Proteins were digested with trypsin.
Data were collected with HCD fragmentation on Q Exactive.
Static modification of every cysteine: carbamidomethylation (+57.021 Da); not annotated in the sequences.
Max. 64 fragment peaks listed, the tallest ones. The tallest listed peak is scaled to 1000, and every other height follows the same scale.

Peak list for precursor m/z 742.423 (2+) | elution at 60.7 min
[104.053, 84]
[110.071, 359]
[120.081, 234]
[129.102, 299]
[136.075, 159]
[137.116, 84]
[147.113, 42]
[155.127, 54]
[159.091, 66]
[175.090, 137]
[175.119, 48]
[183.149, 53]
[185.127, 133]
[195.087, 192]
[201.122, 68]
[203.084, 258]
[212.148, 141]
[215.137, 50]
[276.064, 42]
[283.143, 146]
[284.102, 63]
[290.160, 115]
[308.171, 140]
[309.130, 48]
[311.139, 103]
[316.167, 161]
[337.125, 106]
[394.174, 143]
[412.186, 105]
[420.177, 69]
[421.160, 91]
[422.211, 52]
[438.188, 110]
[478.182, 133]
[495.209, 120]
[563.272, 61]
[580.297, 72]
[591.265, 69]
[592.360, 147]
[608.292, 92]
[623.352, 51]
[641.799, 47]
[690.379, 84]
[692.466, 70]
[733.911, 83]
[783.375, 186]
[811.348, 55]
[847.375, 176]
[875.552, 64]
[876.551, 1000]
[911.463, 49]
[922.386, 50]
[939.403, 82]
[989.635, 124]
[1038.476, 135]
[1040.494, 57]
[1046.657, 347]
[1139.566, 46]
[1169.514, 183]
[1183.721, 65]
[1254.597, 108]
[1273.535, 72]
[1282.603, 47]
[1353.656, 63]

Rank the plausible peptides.
WNHGLPSPLLLAR[Label:13C(6)15N(4)]
Probability correct: 99%

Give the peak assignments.
185.13 (y1 +R[Label:13C(6)15N(4)]) | 692.47 (y6) | 876.55 (y8 +PS) | 989.64 (y9 +L) | 1046.66 (y10 +G) | 1183.72 (y11 +H) | 592.36 (y11^2+) | 438.19 (b3 +WNH) | 495.21 (b4 +G) | 608.29 (b5 +L) | 284.10 (b2-NH3) | 420.18 (b3-H2O) | 421.16 (b3-NH3) | 478.18 (b4-NH3) | 591.27 (b5-NH3) | 580.30 (a5) | 733.91 (p-NH3^2+) | 308.17 (internal HGL) | 309.13 (internal NHG) | 422.21 (internal NHGL) | 110.07 (imm. H) | 159.09 (imm. W)

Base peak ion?
That peak, m/z 876.551, is y8: the last 8 residues (PSPLLLAR), charge 1+.

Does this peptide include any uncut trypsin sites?
Missed sites: 0.

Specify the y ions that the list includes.
y1, y6, y8, y9, y10 and y11.